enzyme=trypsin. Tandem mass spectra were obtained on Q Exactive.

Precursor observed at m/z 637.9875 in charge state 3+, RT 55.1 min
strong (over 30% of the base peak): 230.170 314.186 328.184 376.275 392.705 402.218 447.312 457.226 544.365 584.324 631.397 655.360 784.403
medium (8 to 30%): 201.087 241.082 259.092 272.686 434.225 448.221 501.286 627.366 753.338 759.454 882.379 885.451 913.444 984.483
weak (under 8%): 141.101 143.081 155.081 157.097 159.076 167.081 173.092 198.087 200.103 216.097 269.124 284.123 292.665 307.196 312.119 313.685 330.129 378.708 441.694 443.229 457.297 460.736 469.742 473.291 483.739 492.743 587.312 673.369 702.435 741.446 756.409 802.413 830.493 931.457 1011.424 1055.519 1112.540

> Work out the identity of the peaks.
376.275 (y1) | 447.312 (y2) | 544.365 (y3) | 272.686 (y3++) | 631.397 (y4) | 702.435 (y5) | 759.454 (y6) | 830.493 (y7) | 402.218 (b2) | 501.286 (b3) | 753.338 (b5) | 882.379 (b6) | 1011.424 (b7) | 307.196 (y4-H2O++) | 741.446 (y6-H2O) | 584.324 (b4-H3PO4) | 655.360 (b5-H3PO4) | 784.403 (b6-H3PO4) | 913.444 (b7-H3PO4) | 984.483 (b8-H3PO4) | 1055.519 (b9-H3PO4) | 1112.540 (b10-H3PO4) | 473.291 (a3) | 143.081 (internal AA) | 159.076 (internal AS) | 173.092 (internal AE-CO) | 198.087 (internal GAS-H2O) | 200.103 (internal AAG) | 201.087 (internal AE) | 216.097 (internal GAS) | 241.082 (internal EE-H2O) | 259.092 (internal EE) | 312.119 (internal AEE-H2O) | 330.129 (internal AEE) | 230.170 (whole tag)

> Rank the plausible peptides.
[+229.1629]-GDVT[+79.9663]AEEAAGASPAK[+229.1629]
Confidence: almost certain
Lower-ranked matches: -